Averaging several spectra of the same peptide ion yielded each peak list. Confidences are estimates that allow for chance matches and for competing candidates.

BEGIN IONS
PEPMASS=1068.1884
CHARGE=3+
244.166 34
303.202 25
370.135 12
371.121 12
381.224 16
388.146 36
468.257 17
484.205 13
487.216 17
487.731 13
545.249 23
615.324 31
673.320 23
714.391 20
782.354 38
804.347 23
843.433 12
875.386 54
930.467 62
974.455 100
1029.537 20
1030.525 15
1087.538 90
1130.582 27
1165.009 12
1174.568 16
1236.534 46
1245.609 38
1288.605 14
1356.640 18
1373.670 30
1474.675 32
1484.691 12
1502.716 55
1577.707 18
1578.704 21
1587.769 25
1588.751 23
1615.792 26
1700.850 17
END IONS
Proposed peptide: RIC(+57.02)DC(+57.02)VAVISNGELIEQDTVSEVFSHPK
P(correct): 0.99
Molecular formula: C136H220N38O47S2
Bonds covered: 22 of 27
Stretches of unproven order: R1-D4, C5-V6, P27-K28
Fragment assignments: 244.17 is y2, 381.22 is y3, 388.15 is SNGE internal, 468.26 is y4, 487.73 is b8(2+), 545.25 is b4, 615.32 is y5, 673.32 is b12(2+), 714.39 is y6, 804.35 is b6, 843.43 is y7, 875.39 is b7, 930.47 is y8, 974.46 is b8, 1029.54 is y9, 1030.53 is y9 isotope, 1087.54 is b9, 1130.58 is y10, 1174.57 is b10, 1245.61 is y11, 1288.61 is b11, 1356.64 is y12-NH3, 1373.67 is y12, 1474.68 is b13, 1484.69 is y13-H2O, 1502.72 is y13, 1587.77 is b14, 1588.75 is b14 isotope, 1615.79 is y14, 1700.85 is b15

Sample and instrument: Sampled organism(s): Escherichia coli. Fragmentation was carried out by HCD.